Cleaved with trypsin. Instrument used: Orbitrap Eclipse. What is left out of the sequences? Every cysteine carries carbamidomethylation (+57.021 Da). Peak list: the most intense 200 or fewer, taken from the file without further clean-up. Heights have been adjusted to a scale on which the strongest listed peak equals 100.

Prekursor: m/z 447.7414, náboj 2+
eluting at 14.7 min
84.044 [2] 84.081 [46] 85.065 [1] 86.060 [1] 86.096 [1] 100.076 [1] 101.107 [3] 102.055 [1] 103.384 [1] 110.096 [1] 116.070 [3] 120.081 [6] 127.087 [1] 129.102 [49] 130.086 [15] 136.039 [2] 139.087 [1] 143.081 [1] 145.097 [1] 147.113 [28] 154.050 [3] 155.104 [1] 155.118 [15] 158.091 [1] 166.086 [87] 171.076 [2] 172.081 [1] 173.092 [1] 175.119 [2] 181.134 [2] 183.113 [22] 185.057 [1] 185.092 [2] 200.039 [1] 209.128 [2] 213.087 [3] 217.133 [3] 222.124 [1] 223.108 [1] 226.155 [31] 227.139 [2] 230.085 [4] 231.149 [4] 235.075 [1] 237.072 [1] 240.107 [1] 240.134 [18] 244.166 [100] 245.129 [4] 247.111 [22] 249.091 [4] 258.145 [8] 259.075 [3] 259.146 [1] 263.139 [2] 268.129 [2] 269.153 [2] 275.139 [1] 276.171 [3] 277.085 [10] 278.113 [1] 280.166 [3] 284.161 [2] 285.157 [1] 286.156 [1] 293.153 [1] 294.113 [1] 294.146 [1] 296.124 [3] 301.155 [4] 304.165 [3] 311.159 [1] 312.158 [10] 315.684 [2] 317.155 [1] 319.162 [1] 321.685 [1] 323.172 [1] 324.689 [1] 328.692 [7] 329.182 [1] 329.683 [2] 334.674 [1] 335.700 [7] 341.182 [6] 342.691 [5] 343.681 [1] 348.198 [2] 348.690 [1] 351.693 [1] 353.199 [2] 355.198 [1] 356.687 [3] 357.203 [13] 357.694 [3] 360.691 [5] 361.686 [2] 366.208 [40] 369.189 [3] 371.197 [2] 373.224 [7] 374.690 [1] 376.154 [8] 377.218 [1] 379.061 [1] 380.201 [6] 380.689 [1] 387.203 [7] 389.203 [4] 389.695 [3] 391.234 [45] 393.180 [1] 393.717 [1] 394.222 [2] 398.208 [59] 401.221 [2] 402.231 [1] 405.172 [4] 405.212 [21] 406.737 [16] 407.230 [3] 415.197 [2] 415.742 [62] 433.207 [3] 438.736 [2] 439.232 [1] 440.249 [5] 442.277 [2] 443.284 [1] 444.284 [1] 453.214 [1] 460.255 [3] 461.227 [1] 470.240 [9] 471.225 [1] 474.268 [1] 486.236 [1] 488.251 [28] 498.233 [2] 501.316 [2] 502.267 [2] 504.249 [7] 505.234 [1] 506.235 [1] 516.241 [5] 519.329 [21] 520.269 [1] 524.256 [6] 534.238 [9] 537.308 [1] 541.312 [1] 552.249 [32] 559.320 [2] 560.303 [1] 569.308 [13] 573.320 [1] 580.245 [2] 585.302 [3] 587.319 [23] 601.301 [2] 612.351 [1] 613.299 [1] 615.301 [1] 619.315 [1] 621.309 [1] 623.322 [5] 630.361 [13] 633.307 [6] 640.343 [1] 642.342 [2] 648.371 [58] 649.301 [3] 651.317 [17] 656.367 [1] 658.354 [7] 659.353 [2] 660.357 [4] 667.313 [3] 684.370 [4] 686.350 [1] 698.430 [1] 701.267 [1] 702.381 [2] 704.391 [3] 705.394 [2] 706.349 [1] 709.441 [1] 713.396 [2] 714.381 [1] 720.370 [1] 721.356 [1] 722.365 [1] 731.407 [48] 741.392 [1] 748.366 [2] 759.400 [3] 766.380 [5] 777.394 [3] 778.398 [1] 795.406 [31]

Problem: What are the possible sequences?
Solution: VM(ox)EKFPK
Match confidence: 99%

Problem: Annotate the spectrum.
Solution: y1 = 147.113, y2 = 244.166, y3 = 391.234, y4 = 519.329, y5 = 648.371, y5^2+ = 324.689, y6 = 795.406, y6^2+ = 398.208, b2 = 247.111, b3 = 376.154, b4 = 504.249, b5 = 651.317, b6 = 748.366, b6^2+ = 374.690, y1-H2O = 129.102, y1-NH3 = 130.086, y2-H2O = 226.155, y2-NH3 = 227.139, y3-H2O = 373.224, y4-H2O = 501.316, y5-H2O = 630.361, y5-H2O^2+ = 315.684, y6-CH4SO = 731.407, y6-H2O = 777.394, y6-CH4SO^2+ = 366.208, y6-H2O^2+ = 389.203, y6-NH3^2+ = 389.695, b2-CH4SO = 183.113, b3-CH4SO = 312.158, b4-CH4SO = 440.249, b4-H2O = 486.236, b5-CH4SO = 587.319, b5-H2O = 633.307, b5-H2O^2+ = 317.155, b6-CH4SO = 684.370, a5 = 623.322, a6 = 720.370, parent-CH4SO^2+ = 415.742, parent-H2O^2+ = 438.736, parent-NH3^2+ = 439.232, int. EKF-H2O = 387.203, int. EKF = 405.212, int. EKFP = 502.267, int. M(ox)EKF = 552.249, imm(E-H2O) = 84.044, imm(K-NH3) = 84.081, imm(K) = 101.107, imm(E) = 102.055, imm(F) = 120.081, y6-H2O 13C = 778.398

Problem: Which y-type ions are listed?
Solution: y1, y2, y3, y4, y5 and y6.

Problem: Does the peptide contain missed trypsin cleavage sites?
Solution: 1, on the C-terminal side of K4.

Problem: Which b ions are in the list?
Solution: b2, b3, b4, b5 and b6.